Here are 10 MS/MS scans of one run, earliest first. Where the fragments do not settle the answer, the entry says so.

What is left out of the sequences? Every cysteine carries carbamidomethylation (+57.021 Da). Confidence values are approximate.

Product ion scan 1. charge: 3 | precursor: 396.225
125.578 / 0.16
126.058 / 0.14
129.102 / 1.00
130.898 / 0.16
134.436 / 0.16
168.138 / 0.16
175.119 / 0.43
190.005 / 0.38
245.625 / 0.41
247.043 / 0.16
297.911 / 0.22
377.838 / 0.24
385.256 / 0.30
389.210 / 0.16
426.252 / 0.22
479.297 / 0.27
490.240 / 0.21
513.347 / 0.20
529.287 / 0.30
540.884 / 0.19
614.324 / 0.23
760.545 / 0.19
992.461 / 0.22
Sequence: KDTVKPQVDR at M+1 - 90%
Bond coverage: 4 of 9 | Organism: Dictyostelium discoideum | Observed mass: 1185.653 Da (M+1 peak)
Peaks accounted for:
125.578 / 0.16 = n/a
126.058 / 0.14 = n/a
129.102 / 1.00 = n/a
130.898 / 0.16 = n/a
134.436 / 0.16 = n/a
168.138 / 0.16 = n/a
175.119 / 0.43 = y1+
190.005 / 0.38 = n/a
245.625 / 0.41 = n/a
247.043 / 0.16 = n/a
297.911 / 0.22 = n/a
377.838 / 0.24 = n/a
385.256 / 0.30 = n/a
389.210 / 0.16 = y3+
426.252 / 0.22 = n/a
479.297 / 0.27 = n/a
490.240 / 0.21 = n/a
513.347 / 0.20 = n/a
529.287 / 0.30 = y9++
540.884 / 0.19 = n/a
614.324 / 0.23 = y5+
760.545 / 0.19 = n/a
992.461 / 0.22 = n/a

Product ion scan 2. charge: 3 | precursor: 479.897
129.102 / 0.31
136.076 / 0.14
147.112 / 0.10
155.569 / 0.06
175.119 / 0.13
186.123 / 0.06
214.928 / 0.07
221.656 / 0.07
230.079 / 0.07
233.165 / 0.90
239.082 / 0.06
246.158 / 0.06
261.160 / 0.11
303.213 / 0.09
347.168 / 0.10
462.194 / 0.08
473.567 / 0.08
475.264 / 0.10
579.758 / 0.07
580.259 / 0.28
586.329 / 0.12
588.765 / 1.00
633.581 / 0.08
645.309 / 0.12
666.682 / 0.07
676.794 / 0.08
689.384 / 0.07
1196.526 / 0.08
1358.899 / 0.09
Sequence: FINDNDKDGDRK at M+1 - 90%
Bond coverage: 5 of 11 | Organism: Dictyostelium discoideum | Observed mass: 1436.669 Da (M+1 peak)
Peaks accounted for:
129.102 / 0.31 = y1-H2O+
136.076 / 0.14 = n/a
147.112 / 0.10 = y1+
155.569 / 0.06 = n/a
175.119 / 0.13 = n/a
186.123 / 0.06 = n/a
214.928 / 0.07 = n/a
221.656 / 0.07 = n/a
230.079 / 0.07 = int(ND)
233.165 / 0.90 = a2+
239.082 / 0.06 = n/a
246.158 / 0.06 = n/a
261.160 / 0.11 = b2+
303.213 / 0.09 = y2+
347.168 / 0.10 = n/a
462.194 / 0.08 = n/a
473.567 / 0.08 = prec-H2O+++
475.264 / 0.10 = y4+
579.758 / 0.07 = y10-H2O++
580.259 / 0.28 = y10-NH3++
586.329 / 0.12 = n/a
588.765 / 1.00 = y10++
633.581 / 0.08 = n/a
645.309 / 0.12 = y11++
666.682 / 0.07 = n/a
676.794 / 0.08 = n/a
689.384 / 0.07 = n/a
1196.526 / 0.08 = n/a
1358.899 / 0.09 = n/a

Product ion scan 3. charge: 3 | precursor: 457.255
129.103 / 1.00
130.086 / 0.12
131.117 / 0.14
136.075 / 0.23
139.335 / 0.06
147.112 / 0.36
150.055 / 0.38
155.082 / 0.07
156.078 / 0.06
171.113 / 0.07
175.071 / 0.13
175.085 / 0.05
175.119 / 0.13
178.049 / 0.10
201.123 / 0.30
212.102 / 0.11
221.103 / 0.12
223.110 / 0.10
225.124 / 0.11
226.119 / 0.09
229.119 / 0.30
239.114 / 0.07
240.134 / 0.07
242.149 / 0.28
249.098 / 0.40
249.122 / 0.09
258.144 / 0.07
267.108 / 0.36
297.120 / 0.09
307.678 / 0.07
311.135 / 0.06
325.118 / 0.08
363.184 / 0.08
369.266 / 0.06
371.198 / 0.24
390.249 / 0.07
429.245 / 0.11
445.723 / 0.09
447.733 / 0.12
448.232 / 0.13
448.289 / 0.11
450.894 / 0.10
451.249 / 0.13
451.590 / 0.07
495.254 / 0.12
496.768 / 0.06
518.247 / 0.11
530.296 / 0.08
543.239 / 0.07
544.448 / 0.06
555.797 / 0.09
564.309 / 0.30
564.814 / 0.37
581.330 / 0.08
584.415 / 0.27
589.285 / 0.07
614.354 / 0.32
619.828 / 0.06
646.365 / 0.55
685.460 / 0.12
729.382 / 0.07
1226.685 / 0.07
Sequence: LQQAAKDPEIQK at M+1 - 90%
Bond coverage: 5 of 11 | Organism: Dictyostelium discoideum | Observed mass: 1368.743 Da (M+1 peak)
Peaks accounted for:
129.103 / 1.00 = y1-H2O+
130.086 / 0.12 = y1-NH3+
131.117 / 0.14 = n/a
136.075 / 0.23 = n/a
139.335 / 0.06 = n/a
147.112 / 0.36 = y1+
150.055 / 0.38 = n/a
155.082 / 0.07 = n/a
156.078 / 0.06 = n/a
171.113 / 0.07 = n/a
175.071 / 0.13 = n/a
175.085 / 0.05 = n/a
175.119 / 0.13 = n/a
178.049 / 0.10 = n/a
201.123 / 0.30 = n/a
212.102 / 0.11 = n/a
221.103 / 0.12 = n/a
223.110 / 0.10 = n/a
225.124 / 0.11 = b2-NH3+
226.119 / 0.09 = n/a
229.119 / 0.30 = n/a
239.114 / 0.07 = n/a
240.134 / 0.07 = n/a
242.149 / 0.28 = b2+
249.098 / 0.40 = n/a
249.122 / 0.09 = n/a
258.144 / 0.07 = y2-NH3+
267.108 / 0.36 = n/a
297.120 / 0.09 = n/a
307.678 / 0.07 = y5++
311.135 / 0.06 = n/a
325.118 / 0.08 = n/a
363.184 / 0.08 = n/a
369.266 / 0.06 = n/a
371.198 / 0.24 = n/a
390.249 / 0.07 = n/a
429.245 / 0.11 = y7++
445.723 / 0.09 = n/a
447.733 / 0.12 = n/a
448.232 / 0.13 = n/a
448.289 / 0.11 = n/a
450.894 / 0.10 = n/a
451.249 / 0.13 = prec-NH3+++
451.590 / 0.07 = n/a
495.254 / 0.12 = b5-NH3+
496.768 / 0.06 = n/a
518.247 / 0.11 = n/a
530.296 / 0.08 = n/a
543.239 / 0.07 = n/a
544.448 / 0.06 = n/a
555.797 / 0.09 = y10-NH3++
564.309 / 0.30 = y10++
564.814 / 0.37 = y10++ isotope
581.330 / 0.08 = n/a
584.415 / 0.27 = n/a
589.285 / 0.07 = n/a
614.354 / 0.32 = y5+
619.828 / 0.06 = y11-NH3++
646.365 / 0.55 = n/a
685.460 / 0.12 = n/a
729.382 / 0.07 = y6+
1226.685 / 0.07 = n/a

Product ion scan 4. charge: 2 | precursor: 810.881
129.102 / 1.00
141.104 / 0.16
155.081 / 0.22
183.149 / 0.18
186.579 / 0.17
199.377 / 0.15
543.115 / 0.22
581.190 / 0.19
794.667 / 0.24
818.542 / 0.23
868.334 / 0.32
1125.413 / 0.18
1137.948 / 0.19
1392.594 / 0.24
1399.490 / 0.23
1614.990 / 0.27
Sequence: VKGPIQEGCASGCEK at M+1 - 60%
Observed mass: 1619.747 Da (M+1 peak)
Peaks accounted for:
129.102 / 1.00 = y1-H2O+
141.104 / 0.16 = n/a
155.081 / 0.22 = n/a
183.149 / 0.18 = n/a
186.579 / 0.17 = n/a
199.377 / 0.15 = n/a
543.115 / 0.22 = n/a
581.190 / 0.19 = n/a
794.667 / 0.24 = n/a
818.542 / 0.23 = n/a
868.334 / 0.32 = y8+
1125.413 / 0.18 = y10+
1137.948 / 0.19 = n/a
1392.594 / 0.24 = y13+
1399.490 / 0.23 = n/a
1614.990 / 0.27 = n/a

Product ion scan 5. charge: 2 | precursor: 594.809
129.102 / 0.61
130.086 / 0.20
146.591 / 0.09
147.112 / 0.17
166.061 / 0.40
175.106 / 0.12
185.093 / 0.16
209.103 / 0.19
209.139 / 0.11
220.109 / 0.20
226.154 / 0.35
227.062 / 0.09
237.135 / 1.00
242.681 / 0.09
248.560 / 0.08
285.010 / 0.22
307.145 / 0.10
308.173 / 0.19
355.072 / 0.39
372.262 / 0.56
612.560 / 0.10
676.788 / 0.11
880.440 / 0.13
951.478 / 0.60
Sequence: VHAYIEEQAK at M+1 - 85%
Bond coverage: 3 of 9 | Organism: Dictyostelium discoideum | Observed mass: 1187.603 Da (M+1 peak)
Peaks accounted for:
129.102 / 0.61 = y1-H2O+
130.086 / 0.20 = y1-NH3+
146.591 / 0.09 = n/a
147.112 / 0.17 = y1+
166.061 / 0.40 = n/a
175.106 / 0.12 = n/a
185.093 / 0.16 = n/a
209.103 / 0.19 = n/a
209.139 / 0.11 = a2+
220.109 / 0.20 = n/a
226.154 / 0.35 = n/a
227.062 / 0.09 = n/a
237.135 / 1.00 = b2+
242.681 / 0.09 = n/a
248.560 / 0.08 = n/a
285.010 / 0.22 = n/a
307.145 / 0.10 = n/a
308.173 / 0.19 = b3+
355.072 / 0.39 = n/a
372.262 / 0.56 = n/a
612.560 / 0.10 = n/a
676.788 / 0.11 = n/a
880.440 / 0.13 = y7+
951.478 / 0.60 = y8+

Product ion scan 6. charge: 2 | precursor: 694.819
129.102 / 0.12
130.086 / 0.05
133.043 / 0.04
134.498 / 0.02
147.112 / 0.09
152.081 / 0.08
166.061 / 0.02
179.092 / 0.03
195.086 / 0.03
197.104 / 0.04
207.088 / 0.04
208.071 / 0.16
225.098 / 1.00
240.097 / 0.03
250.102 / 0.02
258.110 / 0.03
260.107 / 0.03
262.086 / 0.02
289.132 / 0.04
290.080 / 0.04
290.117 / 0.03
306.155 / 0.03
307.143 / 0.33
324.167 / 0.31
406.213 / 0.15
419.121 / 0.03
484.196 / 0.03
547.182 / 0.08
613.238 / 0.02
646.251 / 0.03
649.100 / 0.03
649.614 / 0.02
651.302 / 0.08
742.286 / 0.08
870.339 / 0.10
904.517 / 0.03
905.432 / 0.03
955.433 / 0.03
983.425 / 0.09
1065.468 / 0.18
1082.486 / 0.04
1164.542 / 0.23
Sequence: SHVCEEQIVCK - 99%
Bond coverage: 10 of 10 | Organism: Dictyostelium discoideum | Observed mass: 1387.623 Da | Cleavage: one end was not made by the enzyme
Peaks accounted for:
129.102 / 0.12 = y1-H2O+
130.086 / 0.05 = y1-NH3+
133.043 / 0.04 = imm. C(cam)
134.498 / 0.02 = n/a
147.112 / 0.09 = y1+
152.081 / 0.08 = n/a
166.061 / 0.02 = n/a
179.092 / 0.03 = n/a
195.086 / 0.03 = n/a
197.104 / 0.04 = a2+
207.088 / 0.04 = b2-H2O+
208.071 / 0.16 = n/a
225.098 / 1.00 = b2+
240.097 / 0.03 = int(EQ-H2O)
250.102 / 0.02 = n/a
258.110 / 0.03 = int(EQ)
260.107 / 0.03 = int(VC)
262.086 / 0.02 = int(CE-CO)
289.132 / 0.04 = y2-H2O+
290.080 / 0.04 = int(CE)
290.117 / 0.03 = y2-NH3+
306.155 / 0.03 = b3-H2O+
307.143 / 0.33 = y2+
324.167 / 0.31 = b3+
406.213 / 0.15 = y3+
419.121 / 0.03 = int(CEE)
484.196 / 0.03 = b4+
547.182 / 0.08 = int(CEEQ)
613.238 / 0.02 = b5+
646.251 / 0.03 = n/a
649.100 / 0.03 = n/a
649.614 / 0.02 = n/a
651.302 / 0.08 = y10++
742.286 / 0.08 = b6+
870.339 / 0.10 = b7+
904.517 / 0.03 = n/a
905.432 / 0.03 = y7+
955.433 / 0.03 = a8+
983.425 / 0.09 = b8+
1065.468 / 0.18 = y8+
1082.486 / 0.04 = b9+
1164.542 / 0.23 = y9+

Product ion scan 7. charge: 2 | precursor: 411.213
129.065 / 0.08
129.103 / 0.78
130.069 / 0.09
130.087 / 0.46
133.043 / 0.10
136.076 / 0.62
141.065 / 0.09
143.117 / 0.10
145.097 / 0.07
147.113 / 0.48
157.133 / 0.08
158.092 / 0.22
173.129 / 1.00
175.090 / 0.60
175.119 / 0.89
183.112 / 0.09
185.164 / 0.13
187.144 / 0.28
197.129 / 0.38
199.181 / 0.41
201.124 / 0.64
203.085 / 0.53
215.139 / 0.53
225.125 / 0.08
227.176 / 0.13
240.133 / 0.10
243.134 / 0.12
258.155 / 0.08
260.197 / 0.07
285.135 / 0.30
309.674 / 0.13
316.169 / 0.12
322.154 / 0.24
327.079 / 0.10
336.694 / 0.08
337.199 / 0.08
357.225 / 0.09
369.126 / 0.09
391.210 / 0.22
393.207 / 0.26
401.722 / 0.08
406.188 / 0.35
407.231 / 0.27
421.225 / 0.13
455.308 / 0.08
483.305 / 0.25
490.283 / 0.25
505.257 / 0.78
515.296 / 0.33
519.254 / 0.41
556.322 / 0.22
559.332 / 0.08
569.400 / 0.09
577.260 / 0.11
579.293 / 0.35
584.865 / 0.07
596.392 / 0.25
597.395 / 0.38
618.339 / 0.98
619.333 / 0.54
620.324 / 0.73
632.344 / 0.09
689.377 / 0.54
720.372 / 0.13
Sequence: MAIVCAR at M+1 - 98%
Bond coverage: 5 of 6 | Organism: Dictyostelium discoideum | Observed mass: 820.411 Da (M+1 peak)
Peaks accounted for:
129.065 / 0.08 = n/a
129.103 / 0.78 = n/a
130.069 / 0.09 = n/a
130.087 / 0.46 = n/a
133.043 / 0.10 = imm. C(cam)
136.076 / 0.62 = n/a
141.065 / 0.09 = n/a
143.117 / 0.10 = n/a
145.097 / 0.07 = n/a
147.113 / 0.48 = n/a
157.133 / 0.08 = n/a
158.092 / 0.22 = y1-NH3+
173.129 / 1.00 = n/a
175.090 / 0.60 = a2+
175.119 / 0.89 = y1+
183.112 / 0.09 = n/a
185.164 / 0.13 = n/a
187.144 / 0.28 = n/a
197.129 / 0.38 = n/a
199.181 / 0.41 = n/a
201.124 / 0.64 = n/a
203.085 / 0.53 = b2+
215.139 / 0.53 = n/a
225.125 / 0.08 = n/a
227.176 / 0.13 = n/a
240.133 / 0.10 = n/a
243.134 / 0.12 = n/a
258.155 / 0.08 = n/a
260.197 / 0.07 = n/a
285.135 / 0.30 = n/a
309.674 / 0.13 = y5++
316.169 / 0.12 = b3+
322.154 / 0.24 = n/a
327.079 / 0.10 = n/a
336.694 / 0.08 = n/a
337.199 / 0.08 = n/a
357.225 / 0.09 = n/a
369.126 / 0.09 = n/a
391.210 / 0.22 = n/a
393.207 / 0.26 = n/a
401.722 / 0.08 = n/a
406.188 / 0.35 = y3+
407.231 / 0.27 = n/a
421.225 / 0.13 = n/a
455.308 / 0.08 = n/a
483.305 / 0.25 = n/a
490.283 / 0.25 = n/a
505.257 / 0.78 = y4+
515.296 / 0.33 = n/a
519.254 / 0.41 = n/a
556.322 / 0.22 = n/a
559.332 / 0.08 = n/a
569.400 / 0.09 = n/a
577.260 / 0.11 = n/a
579.293 / 0.35 = n/a
584.865 / 0.07 = n/a
596.392 / 0.25 = n/a
597.395 / 0.38 = n/a
618.339 / 0.98 = y5+
619.333 / 0.54 = n/a
620.324 / 0.73 = n/a
632.344 / 0.09 = n/a
689.377 / 0.54 = y6+
720.372 / 0.13 = n/a

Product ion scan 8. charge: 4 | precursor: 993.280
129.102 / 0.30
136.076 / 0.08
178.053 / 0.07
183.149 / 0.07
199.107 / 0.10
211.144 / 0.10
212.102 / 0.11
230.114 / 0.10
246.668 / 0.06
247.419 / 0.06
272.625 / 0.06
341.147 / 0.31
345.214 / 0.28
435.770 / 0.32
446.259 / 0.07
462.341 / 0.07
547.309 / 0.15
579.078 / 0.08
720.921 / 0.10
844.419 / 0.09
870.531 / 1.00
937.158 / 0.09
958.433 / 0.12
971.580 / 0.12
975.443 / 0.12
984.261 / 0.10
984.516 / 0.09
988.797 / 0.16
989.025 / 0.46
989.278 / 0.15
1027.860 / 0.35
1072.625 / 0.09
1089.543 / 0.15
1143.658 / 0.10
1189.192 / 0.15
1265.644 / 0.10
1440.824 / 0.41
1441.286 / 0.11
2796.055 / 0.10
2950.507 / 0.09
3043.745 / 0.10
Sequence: VSTQTTEQTISTDSNPNELAAVKIPTVATTPIITTPTK at M+1 - 35%; alternatively VSTQTTEQTISTDSNPN[Deamidated]ELAAVKIPTVATTPIITTPTK - 20%
The 1 Da shift has two readings: isotope or deamidation.
Observed mass: 3969.091 Da (M+1 peak)
Peaks accounted for (best match):
129.102 / 0.30 = y1-H2O+
136.076 / 0.08 = n/a
178.053 / 0.07 = n/a
183.149 / 0.07 = int(IP-CO)
199.107 / 0.10 = int(PT)
211.144 / 0.10 = int(IP)
212.102 / 0.11 = int(NP)
230.114 / 0.10 = int(TQ)
246.668 / 0.06 = n/a
247.419 / 0.06 = n/a
272.625 / 0.06 = n/a
341.147 / 0.31 = int(PNE)
345.214 / 0.28 = y3+
435.770 / 0.32 = y8++
446.259 / 0.07 = y4+
462.341 / 0.07 = n/a
547.309 / 0.15 = y5+
579.078 / 0.08 = n/a
720.921 / 0.10 = y14++
844.419 / 0.09 = n/a
870.531 / 1.00 = y8+
937.158 / 0.09 = n/a
958.433 / 0.12 = n/a
971.580 / 0.12 = y9+
975.443 / 0.12 = n/a
984.261 / 0.10 = n/a
984.516 / 0.09 = n/a
988.797 / 0.16 = n/a
989.025 / 0.46 = n/a
989.278 / 0.15 = n/a
1027.860 / 0.35 = n/a
1072.625 / 0.09 = y10+
1089.543 / 0.15 = b10+
1143.658 / 0.10 = y11+
1189.192 / 0.15 = n/a
1265.644 / 0.10 = n/a
1440.824 / 0.41 = y14+
1441.286 / 0.11 = n/a
2796.055 / 0.10 = n/a
2950.507 / 0.09 = n/a
3043.745 / 0.10 = n/a

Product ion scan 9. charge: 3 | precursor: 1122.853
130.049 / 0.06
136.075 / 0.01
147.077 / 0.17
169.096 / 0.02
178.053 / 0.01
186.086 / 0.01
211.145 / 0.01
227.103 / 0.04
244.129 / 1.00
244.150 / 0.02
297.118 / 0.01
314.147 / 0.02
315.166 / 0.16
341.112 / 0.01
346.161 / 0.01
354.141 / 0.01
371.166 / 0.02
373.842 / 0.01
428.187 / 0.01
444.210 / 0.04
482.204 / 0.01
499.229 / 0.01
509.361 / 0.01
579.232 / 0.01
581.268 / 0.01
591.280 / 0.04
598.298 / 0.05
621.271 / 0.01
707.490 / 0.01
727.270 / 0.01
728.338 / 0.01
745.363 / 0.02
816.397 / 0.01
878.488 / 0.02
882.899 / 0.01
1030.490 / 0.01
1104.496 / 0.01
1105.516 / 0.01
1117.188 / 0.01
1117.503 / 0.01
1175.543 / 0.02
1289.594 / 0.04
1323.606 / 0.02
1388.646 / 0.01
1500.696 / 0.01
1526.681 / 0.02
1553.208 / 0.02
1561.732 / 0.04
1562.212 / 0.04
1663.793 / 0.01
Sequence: ANQGQVFASSNANPLYQQSNNGGENALFEAPQ at M+1 - 75%; alternatively ANQGQVFASSNANPLYQQSNN[Deamidated]GGENALFEAPQ - 10%
The 1 Da shift has two readings: isotope or deamidation.
Organism: Dictyostelium discoideum | Observed mass: 3365.537 Da (M+1 peak)
Peaks accounted for (best match):
130.049 / 0.06 = y1-NH3+
136.075 / 0.01 = imm. Y
147.077 / 0.17 = y1+
169.096 / 0.02 = int(AP)
178.053 / 0.01 = n/a
186.086 / 0.01 = b2+
211.145 / 0.01 = int(PL)
227.103 / 0.04 = y2-NH3+
244.129 / 1.00 = y2+
244.150 / 0.02 = n/a
297.118 / 0.01 = b3-NH3+
314.147 / 0.02 = b3+
315.166 / 0.16 = y3+
341.112 / 0.01 = n/a
346.161 / 0.01 = n/a
354.141 / 0.01 = b4-NH3+
371.166 / 0.02 = b4+
373.842 / 0.01 = n/a
428.187 / 0.01 = int(NQGQ)
444.210 / 0.04 = y4+
482.204 / 0.01 = b5-NH3+
499.229 / 0.01 = b5+
509.361 / 0.01 = n/a
579.232 / 0.01 = n/a
581.268 / 0.01 = b6-NH3+
591.280 / 0.04 = y5+
598.298 / 0.05 = b6+
621.271 / 0.01 = n/a
707.490 / 0.01 = n/a
727.270 / 0.01 = n/a
728.338 / 0.01 = b7-NH3+
745.363 / 0.02 = b7+
816.397 / 0.01 = b8+
878.488 / 0.02 = n/a
882.899 / 0.01 = n/a
1030.490 / 0.01 = n/a
1104.496 / 0.01 = b11+
1105.516 / 0.01 = n/a
1117.188 / 0.01 = n/a
1117.503 / 0.01 = n/a
1175.543 / 0.02 = b12+
1289.594 / 0.04 = b13+
1323.606 / 0.02 = n/a
1388.646 / 0.01 = n/a
1500.696 / 0.01 = n/a
1526.681 / 0.02 = n/a
1553.208 / 0.02 = n/a
1561.732 / 0.04 = n/a
1562.212 / 0.04 = n/a
1663.793 / 0.01 = n/a

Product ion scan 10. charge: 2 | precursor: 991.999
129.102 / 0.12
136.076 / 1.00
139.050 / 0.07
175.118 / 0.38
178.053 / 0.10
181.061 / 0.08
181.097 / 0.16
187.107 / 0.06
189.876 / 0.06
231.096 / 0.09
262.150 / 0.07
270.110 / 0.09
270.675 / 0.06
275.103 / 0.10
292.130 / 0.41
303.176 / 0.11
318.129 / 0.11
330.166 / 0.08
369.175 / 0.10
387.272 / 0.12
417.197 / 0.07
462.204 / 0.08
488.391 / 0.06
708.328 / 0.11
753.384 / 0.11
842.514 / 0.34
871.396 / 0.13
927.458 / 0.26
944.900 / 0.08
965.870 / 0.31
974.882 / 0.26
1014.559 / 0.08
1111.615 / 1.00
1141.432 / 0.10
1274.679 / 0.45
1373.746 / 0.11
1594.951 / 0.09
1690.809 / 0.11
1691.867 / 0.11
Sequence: YQSTEVYPGDVIQDVLR at M+1 - 99%
Bond coverage: 8 of 16 | Organism: Dictyostelium discoideum | Observed mass: 1981.983 Da (M+1 peak)
Peaks accounted for:
129.102 / 0.12 = n/a
136.076 / 1.00 = imm. Y
139.050 / 0.07 = n/a
175.118 / 0.38 = y1+
178.053 / 0.10 = n/a
181.061 / 0.08 = n/a
181.097 / 0.16 = n/a
187.107 / 0.06 = n/a
189.876 / 0.06 = n/a
231.096 / 0.09 = n/a
262.150 / 0.07 = n/a
270.110 / 0.09 = int(PGD)
270.675 / 0.06 = n/a
275.103 / 0.10 = b2-NH3+
292.130 / 0.41 = b2+
303.176 / 0.11 = n/a
318.129 / 0.11 = int(STE)
330.166 / 0.08 = int(TEV)
369.175 / 0.10 = int(PGDV)
387.272 / 0.12 = y3+
417.197 / 0.07 = int(STEV)
462.204 / 0.08 = b4-H2O+
488.391 / 0.06 = n/a
708.328 / 0.11 = b6+
753.384 / 0.11 = n/a
842.514 / 0.34 = y7+
871.396 / 0.13 = b7+
927.458 / 0.26 = n/a
944.900 / 0.08 = n/a
965.870 / 0.31 = n/a
974.882 / 0.26 = n/a
1014.559 / 0.08 = y9+
1111.615 / 1.00 = y10+
1141.432 / 0.10 = n/a
1274.679 / 0.45 = y11+
1373.746 / 0.11 = y12+
1594.951 / 0.09 = n/a
1690.809 / 0.11 = n/a
1691.867 / 0.11 = n/a

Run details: The biological source of the sample is Dictyostelium discoideum. Recorded for this sample: strain: AX3; genotype: wild type; treatment: immunoprecipitation with anti-O-Ser-fucose antibody; extract: anti-FOS immunoprecipitate. Protease: trypsin. Instrument = Q Exactive Plus; fragmentation = HCD.